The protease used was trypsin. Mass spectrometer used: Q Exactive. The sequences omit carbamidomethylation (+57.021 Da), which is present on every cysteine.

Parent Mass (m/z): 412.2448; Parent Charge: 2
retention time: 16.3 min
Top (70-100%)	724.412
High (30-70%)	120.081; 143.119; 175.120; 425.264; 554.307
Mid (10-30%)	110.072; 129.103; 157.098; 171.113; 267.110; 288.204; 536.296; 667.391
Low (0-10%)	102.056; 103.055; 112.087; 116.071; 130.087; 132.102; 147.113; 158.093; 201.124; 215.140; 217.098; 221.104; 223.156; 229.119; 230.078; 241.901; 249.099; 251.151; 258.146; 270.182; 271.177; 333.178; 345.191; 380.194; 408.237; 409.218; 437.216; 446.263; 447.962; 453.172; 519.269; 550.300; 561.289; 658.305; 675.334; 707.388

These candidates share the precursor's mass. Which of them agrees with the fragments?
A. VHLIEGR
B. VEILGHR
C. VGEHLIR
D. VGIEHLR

D: VGIEHLR. A count of matched b and y ions gives 2 for A, 3 for B, 5 for C and 8 for D.

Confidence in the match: 99%
What each peak is:
imm(E): 102.056
imm(H): 110.072
imm(R-NH3): 112.087
a2+: 129.103
GI-CO internal: 143.119
b2+: 157.098
y1-NH3+: 158.093
GI internal: 171.113
y1+: 175.120
HL-CO internal: 223.156
EH-H2O internal: 249.099
HL internal: 251.151
EH internal: 267.110
b3+: 270.182
y2-NH3+: 271.177
y2+: 288.204
IEH internal: 380.194
y3-NH3+: 408.237
y3+: 425.264
GIEH internal: 437.216
y4-H2O+: 536.296
y4+: 554.307
y5+: 667.391
y6-NH3+: 707.388
y6+: 724.412
Looks chimeric with: FNDLGEK [z=2] - y1+ 147.113, y3+ 333.178, y4+ 446.263, y5+ 561.289, y6+ 675.334